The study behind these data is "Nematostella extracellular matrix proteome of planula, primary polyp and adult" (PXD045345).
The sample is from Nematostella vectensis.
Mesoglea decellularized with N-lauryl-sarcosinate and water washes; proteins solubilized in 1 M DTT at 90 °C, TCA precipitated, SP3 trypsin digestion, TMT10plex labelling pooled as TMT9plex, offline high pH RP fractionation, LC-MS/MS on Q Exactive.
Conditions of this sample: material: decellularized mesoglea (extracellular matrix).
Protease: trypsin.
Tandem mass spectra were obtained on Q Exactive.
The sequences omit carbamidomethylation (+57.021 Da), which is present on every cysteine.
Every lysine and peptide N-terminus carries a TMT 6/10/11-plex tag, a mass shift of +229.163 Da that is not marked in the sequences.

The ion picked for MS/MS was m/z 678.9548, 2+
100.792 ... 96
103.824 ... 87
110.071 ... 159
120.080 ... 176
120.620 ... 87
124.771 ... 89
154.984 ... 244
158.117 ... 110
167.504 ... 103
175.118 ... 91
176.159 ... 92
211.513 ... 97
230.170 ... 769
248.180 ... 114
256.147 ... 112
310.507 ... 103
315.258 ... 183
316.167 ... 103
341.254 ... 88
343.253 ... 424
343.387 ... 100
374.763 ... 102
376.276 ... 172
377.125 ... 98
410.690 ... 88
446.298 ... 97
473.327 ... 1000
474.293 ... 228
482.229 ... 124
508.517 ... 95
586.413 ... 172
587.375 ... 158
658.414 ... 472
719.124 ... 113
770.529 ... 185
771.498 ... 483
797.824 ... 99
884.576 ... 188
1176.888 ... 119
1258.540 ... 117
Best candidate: LMLALLPK - 99%
Modified residues: only the fixed ones; Elemental formula: C59[13C]8H119N11[15N]2O13S; Calculated monoisotopic mass: 1355.8980 Da; Error: -2.2 ppm; Share of listed intensity explained: 61%; Cleavages seen: 7 of 7; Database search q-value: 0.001; Order not shown by the fragments: none
Marked peaks: 473.327 y2; 230.170 intact tag; 771.498 b5; 658.414 b4; 343.253 b1; 474.293 b2; 884.576 b6; 770.529 y5; 315.258 a1; 376.276 y1; 586.413 y3; 587.375 b3; 316.167 int MLA; 446.298 a2